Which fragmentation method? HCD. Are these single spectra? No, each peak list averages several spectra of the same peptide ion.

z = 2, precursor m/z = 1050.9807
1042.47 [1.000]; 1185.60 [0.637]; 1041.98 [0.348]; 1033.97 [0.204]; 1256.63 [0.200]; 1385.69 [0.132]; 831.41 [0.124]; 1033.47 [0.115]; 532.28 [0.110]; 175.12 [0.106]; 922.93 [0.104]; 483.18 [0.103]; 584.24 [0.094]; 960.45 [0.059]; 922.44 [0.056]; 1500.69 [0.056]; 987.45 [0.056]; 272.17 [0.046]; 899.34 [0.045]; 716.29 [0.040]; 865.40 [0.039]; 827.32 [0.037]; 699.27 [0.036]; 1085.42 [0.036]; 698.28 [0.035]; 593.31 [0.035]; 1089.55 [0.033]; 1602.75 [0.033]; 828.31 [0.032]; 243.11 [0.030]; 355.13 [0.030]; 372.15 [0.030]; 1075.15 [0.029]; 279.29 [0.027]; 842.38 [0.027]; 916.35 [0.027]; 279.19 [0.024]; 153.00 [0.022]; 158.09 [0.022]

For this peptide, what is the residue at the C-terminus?
R (arginine).

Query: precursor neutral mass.
The expression (m/z − 1.00728) × 2 evaluates to 2099.947 Da.

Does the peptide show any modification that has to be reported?
No, none to report.

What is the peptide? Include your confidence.
QENQTDEAPKENANSAQAR
P(correct): 99%

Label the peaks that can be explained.
158.09 y1-NH3; 175.12 y1; 243.11 int(NQ); 355.13 b3-NH3; 372.15 b3; 483.18 b4-NH3; 532.28 y5; 584.24 b5-NH3; 593.31 y11++; 698.28 b6-H2O; 699.27 b6-NH3; 716.29 b6; 827.32 b7-H2O; 828.31 b7-NH3; 831.41 y8; 865.40 y16++; 899.34 b8-NH3; 916.35 b8; 922.44 y17++; 922.93 y17++ isotope; 960.45 y9; 1041.98 p-H2O++; 1042.47 p-NH3++; 1185.60 y11; 1256.63 y12; 1385.69 y13; 1500.69 y14

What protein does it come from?
Probable ATP-binding protein YheS (yheS, P63389), residues 525 to 543.

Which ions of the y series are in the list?
y1, y5, y8, y9, y11, y12, y13, y14, y16 and y17.